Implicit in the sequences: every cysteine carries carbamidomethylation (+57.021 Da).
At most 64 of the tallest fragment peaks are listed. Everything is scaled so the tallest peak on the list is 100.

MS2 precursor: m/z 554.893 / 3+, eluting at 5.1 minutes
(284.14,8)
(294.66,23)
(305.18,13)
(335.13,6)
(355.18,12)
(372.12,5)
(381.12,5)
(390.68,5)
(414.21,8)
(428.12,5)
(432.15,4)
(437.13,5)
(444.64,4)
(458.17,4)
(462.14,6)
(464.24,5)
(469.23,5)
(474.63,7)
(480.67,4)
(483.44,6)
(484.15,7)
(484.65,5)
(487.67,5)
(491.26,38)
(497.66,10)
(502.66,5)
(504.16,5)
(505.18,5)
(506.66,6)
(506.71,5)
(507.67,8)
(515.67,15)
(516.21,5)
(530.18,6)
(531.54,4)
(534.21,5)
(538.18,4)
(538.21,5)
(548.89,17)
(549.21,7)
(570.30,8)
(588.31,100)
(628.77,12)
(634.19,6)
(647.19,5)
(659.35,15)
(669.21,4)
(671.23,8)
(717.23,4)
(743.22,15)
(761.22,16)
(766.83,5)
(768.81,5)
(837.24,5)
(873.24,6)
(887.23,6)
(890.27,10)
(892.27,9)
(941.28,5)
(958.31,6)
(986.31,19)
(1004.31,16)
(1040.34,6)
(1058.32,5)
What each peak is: 284.14 is int. PW, 294.66 is y5++, 305.18 is y3, 355.18 is int. APW, 491.26 is y4, 548.89 is parent-H2O+++, 549.21 is parent-NH3+++, 570.30 is y5-H2O, 588.31 is y5, 659.35 is y6, 743.22 is b6-H2O, 761.22 is b6, 873.24 is b7-NH3, 890.27 is b7, 986.31 is b8-H2O, 1004.31 is b8, 1058.32 is b9-NH3
Sequence: ENYSQDENAPWASK and an aluminium ion in place of three protons (+23.958 Da), position not fixed by the fragments
ID confidence: low, 40%
Could also be: another sequence or form (low, 60%)
Measured neutral mass: 1661.657 Da

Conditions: Sample origin: Acetivibrio thermocellus DSM 2360. The peptides come from proteins digested with trypsin. MS/MS acquired on timsTOF HT.